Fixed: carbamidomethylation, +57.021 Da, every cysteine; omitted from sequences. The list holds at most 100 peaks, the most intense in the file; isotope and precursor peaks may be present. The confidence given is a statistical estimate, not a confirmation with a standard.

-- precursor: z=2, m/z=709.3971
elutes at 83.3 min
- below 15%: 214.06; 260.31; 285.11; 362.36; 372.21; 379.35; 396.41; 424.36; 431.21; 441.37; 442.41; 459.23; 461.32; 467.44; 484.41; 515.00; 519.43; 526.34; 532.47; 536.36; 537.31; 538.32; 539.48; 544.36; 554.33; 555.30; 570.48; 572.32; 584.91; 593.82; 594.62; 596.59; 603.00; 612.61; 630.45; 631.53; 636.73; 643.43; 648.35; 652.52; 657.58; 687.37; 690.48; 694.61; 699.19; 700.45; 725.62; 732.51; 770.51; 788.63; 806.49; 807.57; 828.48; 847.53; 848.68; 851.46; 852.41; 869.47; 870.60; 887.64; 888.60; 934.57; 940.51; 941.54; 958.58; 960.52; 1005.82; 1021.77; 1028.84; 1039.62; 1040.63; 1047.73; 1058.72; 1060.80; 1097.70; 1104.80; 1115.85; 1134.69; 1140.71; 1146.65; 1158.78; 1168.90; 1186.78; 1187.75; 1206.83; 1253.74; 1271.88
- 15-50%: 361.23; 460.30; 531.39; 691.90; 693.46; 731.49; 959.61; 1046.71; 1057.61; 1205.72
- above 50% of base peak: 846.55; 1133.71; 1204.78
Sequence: NVASSLDTVAVTLK
Est. probability: 99%
Other candidates: nothing close
Mods: none; Calculated mass: 1416.7824 Da; Mass error: -1.9 ppm; Matched intensity: 73%; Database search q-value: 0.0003
Annotated peaks: 1204.78 -> y12 | 846.55 -> y8 | 1133.71 -> y11 | 361.23 -> y3 | 959.61 -> y9 | 531.39 -> y5 | 1046.71 -> y10 | 1057.61 -> b11 | 460.30 -> y4 | 1205.72 -> y12 iso1 | 731.49 -> y7 | 700.45 -> precursor-H2O²⁺ | 572.32 -> b6 | 1186.78 -> y12-H2O | 1039.62 -> b11-H2O | 285.11 -> b3 | 958.58 -> b10 | 887.64 -> b9 | 847.53 -> y8 iso1 | 214.06 -> b2 | 1134.69 -> y11 iso1 | 554.33 -> b6-H2O | 869.47 -> b9-H2O | 630.45 -> y6 | 687.37 -> b7 | 1058.72 -> b11 iso1 | 441.37 -> b5-H2O | 1047.73 -> y10 iso1 | 960.52 -> y9 iso1 | 828.48 -> y8-H2O | 940.51 -> b10-H2O | 372.21 -> b4 | 1253.74 -> b13-H2O | 1158.78 -> b12 | 544.36 -> a6 | 459.23 -> b5 | 362.36 -> y3 iso1 | 631.53 -> y6 iso1 | 532.47 -> y5 iso1 | 461.32 -> y4 iso1 | 770.51 -> b8-H2O | 431.21 -> a5 | 260.31 -> y2 | 732.51 -> y7 iso1 | 888.60 -> b9 iso1

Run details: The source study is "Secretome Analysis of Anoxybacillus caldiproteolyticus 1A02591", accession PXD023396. The sample was taken from Thermaerobacillus caldiproteolyticus. Sample details: strain: 1A02591; material: culture supernatant (secretome); medium: casein medium (0.3% casein, 0.2% yeast extract, artificial seawater, pH 7.5); time: 12 h growth at 55°C; extract: TCA/acetone precipitated proteins, trypsin digest; genome: JAEILW000000000. Protease: trypsin. Measured on LTQ Orbitrap Elite (CID). MS2 resolution: low (0.5 m/z tolerance).